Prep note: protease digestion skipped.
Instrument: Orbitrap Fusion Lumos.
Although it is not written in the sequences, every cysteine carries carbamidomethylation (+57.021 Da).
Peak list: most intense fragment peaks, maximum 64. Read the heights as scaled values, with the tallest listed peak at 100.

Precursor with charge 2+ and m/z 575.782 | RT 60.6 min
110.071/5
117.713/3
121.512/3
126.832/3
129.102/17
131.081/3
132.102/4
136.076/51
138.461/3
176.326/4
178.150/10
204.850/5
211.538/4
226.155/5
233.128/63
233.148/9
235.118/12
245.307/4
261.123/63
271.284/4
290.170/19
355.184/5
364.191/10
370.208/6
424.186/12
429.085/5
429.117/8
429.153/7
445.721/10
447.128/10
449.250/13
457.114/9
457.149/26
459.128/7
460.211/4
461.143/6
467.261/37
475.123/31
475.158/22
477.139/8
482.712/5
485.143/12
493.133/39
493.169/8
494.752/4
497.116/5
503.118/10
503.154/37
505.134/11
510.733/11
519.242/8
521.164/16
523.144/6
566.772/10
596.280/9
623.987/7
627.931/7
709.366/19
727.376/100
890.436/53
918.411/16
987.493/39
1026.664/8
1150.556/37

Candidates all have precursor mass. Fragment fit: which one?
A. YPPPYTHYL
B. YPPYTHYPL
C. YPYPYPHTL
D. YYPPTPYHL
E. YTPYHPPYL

Answer: C, YPYPYPHTL. Totals of matched b and y ions: 5 for A, 5 for B, 12 for C, 5 for D and 2 for E.

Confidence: almost certain, 99%
Interpreted peaks:
y1 +L 132.102
y2 +T 233.148
y3 +H 370.208
y4 +P 467.261
y6 +PY 727.376
y6^2+ 364.191
y7 +Y 890.436
y7^2+ 445.721
y8 +P 987.493
b2 +YP 261.123
b3 +Y 424.186
b7 918.411
y4-18 449.250
y6-18 709.366
y6-18^2+ 355.184
a2 233.128
prec-18^2+ 566.772
prec 1150.556
internal-PH 235.118
internal-PYPHT 596.280
imm. H 110.071
imm. Y 136.076